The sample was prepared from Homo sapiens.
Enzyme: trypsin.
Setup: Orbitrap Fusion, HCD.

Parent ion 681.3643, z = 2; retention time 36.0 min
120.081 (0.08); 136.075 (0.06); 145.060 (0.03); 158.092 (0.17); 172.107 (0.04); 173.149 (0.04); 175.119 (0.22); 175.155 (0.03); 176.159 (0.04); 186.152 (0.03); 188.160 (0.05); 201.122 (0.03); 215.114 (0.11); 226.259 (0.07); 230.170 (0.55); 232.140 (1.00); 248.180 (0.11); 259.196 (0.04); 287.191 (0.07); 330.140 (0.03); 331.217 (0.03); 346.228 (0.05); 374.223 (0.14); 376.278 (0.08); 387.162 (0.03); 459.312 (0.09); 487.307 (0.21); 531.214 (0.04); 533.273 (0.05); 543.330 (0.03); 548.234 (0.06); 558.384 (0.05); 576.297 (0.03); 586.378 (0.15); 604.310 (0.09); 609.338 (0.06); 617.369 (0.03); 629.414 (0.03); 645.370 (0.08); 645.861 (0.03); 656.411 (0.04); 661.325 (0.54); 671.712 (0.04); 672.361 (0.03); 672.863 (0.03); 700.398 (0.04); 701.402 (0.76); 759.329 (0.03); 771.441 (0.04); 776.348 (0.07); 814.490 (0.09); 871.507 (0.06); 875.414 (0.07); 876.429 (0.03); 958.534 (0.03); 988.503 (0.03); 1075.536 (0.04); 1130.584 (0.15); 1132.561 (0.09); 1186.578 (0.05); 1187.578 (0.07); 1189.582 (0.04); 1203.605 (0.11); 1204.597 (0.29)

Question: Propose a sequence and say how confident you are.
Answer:
1. [TMT6plex]-GSLVDIGSGDGR | 99%

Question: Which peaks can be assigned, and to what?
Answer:
* 175.119 = y1
* 232.140 = y2
* 661.325 = y7
* 776.348 = y8
* 875.414 = y9
* 988.503 = y10
* 1075.536 = y11
* 287.191 = b1
* 374.223 = b2
* 487.307 = b3
* 586.378 = b4
* 701.402 = b5
* 814.490 = b6
* 871.507 = b7
* 958.534 = b8
* 1130.584 = b10
* 158.092 = y1-NH3
* 215.114 = y2-NH3
* 330.140 = y3-NH3
* 387.162 = y4-NH3
* 531.214 = y6-NH3
* 759.329 = y8-NH3
* 259.196 = a1
* 346.228 = a2
* 459.312 = a3
* 558.384 = a4
* 672.361 = prec-H2O^2
* 145.060 = int. GS
* 201.122 = int. SL
* 230.170 = intact tag
* 672.863 = prec-H2O^2 13C

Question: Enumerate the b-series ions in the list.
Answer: b1, b2, b3, b4, b5, b6, b7, b8 and b10.

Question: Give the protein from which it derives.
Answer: ATP synthase subunit C lysine N-methyltransferase (ATPSCKMT, Q6P4H8), residues 90 to 101.